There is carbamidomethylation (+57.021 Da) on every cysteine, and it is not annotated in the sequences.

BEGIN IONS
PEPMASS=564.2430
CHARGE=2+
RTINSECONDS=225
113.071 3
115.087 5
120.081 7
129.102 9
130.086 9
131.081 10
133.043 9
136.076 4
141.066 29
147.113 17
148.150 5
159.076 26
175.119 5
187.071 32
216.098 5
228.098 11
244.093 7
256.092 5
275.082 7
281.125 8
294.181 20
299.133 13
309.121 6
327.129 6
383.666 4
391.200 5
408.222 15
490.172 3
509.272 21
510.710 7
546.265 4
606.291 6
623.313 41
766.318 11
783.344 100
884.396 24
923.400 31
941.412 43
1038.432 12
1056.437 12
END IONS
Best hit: ADGTCNTNFK
Conf.: near certain, 99%
Modifications: only the fixed ones
Error: +0.1 ppm
Share of listed intensity explained: 81%
Precursor neutral mass: 1126.471 Da
Residues whose order the peaks leave open: none
Annotation: 120.08 -> imm. F, 129.10 -> y1-H2O, 130.09 -> y1-NH3, 133.04 -> imm. C(cam), 147.11 -> y1, 159.08 -> a2, 187.07 -> b2, 216.10 -> a3, 244.09 -> b3, 275.08 -> CN internal, 294.18 -> y2, 327.13 -> b4-H2O, 383.67 -> y6-NH3++, 391.20 -> y3-NH3, 408.22 -> y3, 490.17 -> CNTN internal, 509.27 -> y4, 606.29 -> y5-NH3, 623.31 -> y5, 766.32 -> y6-NH3, 783.34 -> y6, 884.40 -> y7, 923.40 -> y8-H2O, 941.41 -> y8, 1038.43 -> y9-H2O, 1056.44 -> y9

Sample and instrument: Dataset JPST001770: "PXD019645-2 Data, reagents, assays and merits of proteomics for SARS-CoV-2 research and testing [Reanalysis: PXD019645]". The study provides deep-scale proteomes of cell lines used in SARS-CoV-2 research (Calu-3, Caco-2, ACE2-transfected A549 and Vero E6) and follows proteome changes in Vero E6 cells on viral infection. It also builds spectral libraries for DIA and PRM assays of SARS-CoV-2 proteins. Digestion of the proteins employed trypsin. Acquisition was done on Orbitrap Fusion Lumos.